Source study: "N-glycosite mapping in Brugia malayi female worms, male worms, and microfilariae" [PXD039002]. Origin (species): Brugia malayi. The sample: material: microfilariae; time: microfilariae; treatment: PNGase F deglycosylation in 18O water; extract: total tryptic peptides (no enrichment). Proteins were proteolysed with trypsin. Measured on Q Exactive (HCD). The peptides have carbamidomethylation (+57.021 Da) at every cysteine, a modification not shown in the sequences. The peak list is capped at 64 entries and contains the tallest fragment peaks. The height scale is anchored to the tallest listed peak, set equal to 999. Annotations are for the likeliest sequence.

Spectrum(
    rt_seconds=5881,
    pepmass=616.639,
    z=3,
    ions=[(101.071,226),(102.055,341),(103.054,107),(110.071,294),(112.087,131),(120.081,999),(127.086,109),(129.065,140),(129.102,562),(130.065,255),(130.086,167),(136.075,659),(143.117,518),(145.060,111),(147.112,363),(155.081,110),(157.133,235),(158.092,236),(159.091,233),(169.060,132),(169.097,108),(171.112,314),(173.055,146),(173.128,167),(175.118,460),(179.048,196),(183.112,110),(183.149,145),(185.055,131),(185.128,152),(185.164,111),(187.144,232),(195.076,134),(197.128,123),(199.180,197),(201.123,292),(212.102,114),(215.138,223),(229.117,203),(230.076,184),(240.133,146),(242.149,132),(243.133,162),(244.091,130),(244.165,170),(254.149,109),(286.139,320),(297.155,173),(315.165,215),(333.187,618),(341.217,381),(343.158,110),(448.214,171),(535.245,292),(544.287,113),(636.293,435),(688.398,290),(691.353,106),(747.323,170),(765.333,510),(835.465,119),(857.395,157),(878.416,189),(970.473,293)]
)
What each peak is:
175.118  y1
333.187  y3
448.214  y4
535.245  y5
636.293  y6
765.333  y7
878.416  y8
173.055  b2
230.076  b3
343.158  b4
857.395  b9
970.473  b10
158.092  y1-NH3
747.323  y7-H2O
145.060  a2
315.165  a4
102.055  imm. E
112.087  imm. R-NH3
Peptide matches:
* N[Deamidated]GGIENVTAIIETSDGTR (prob. 98%)
Mods: deamidation on N1 | Explained intensity: 31% | Bonds covered: 11 of 17 | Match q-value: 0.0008 | Stretches of unproven order: N1-G2, E5-A9, G16-T17